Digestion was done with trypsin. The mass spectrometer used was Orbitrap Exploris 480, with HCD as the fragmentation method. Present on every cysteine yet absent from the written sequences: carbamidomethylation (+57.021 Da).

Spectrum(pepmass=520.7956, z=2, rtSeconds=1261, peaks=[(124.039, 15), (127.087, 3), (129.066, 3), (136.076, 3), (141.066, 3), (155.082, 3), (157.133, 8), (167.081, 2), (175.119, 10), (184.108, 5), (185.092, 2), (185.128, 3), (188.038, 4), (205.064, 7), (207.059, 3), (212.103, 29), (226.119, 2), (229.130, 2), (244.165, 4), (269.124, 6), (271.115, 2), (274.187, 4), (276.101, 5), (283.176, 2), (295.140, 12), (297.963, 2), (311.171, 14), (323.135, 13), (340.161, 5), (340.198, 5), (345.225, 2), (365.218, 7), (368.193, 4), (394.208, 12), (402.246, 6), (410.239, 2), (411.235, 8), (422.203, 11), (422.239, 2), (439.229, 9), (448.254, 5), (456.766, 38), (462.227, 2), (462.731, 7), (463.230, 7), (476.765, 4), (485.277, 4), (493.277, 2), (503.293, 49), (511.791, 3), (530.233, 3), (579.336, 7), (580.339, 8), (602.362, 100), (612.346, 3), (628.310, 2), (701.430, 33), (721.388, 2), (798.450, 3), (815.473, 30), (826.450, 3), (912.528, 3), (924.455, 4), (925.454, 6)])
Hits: unassigned
Neutral mass: 1039.577 Da